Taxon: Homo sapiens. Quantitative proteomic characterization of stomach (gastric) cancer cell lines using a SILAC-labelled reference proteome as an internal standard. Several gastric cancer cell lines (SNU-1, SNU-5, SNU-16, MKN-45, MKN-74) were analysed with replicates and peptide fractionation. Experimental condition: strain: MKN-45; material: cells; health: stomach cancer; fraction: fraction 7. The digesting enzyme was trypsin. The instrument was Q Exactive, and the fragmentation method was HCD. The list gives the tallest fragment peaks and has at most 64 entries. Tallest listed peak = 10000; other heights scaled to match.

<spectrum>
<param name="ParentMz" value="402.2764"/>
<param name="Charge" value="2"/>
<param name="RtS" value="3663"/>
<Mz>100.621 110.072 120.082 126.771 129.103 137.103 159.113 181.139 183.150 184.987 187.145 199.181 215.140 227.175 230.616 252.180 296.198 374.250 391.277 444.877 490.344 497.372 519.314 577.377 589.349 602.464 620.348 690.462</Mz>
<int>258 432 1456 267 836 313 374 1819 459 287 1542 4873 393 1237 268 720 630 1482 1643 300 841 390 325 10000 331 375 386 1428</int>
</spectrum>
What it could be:
1. LLSVPLR(+6) (prob. 99%)
Mods: a heavy SILAC label on R7 | Formula: C31[13C]6H68N10O9 | Precursor error: +1.3 ppm | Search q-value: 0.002 | Protein's organism: Homo sapiens | Neutral mass: 802.538 Da
Ion assignments:
y1: 181.139
a2: 199.181
b2: 227.175
b3-H2O: 296.198
y3-NH3: 374.250
y3: 391.277
y4: 490.344
y5: 577.377
y6: 690.462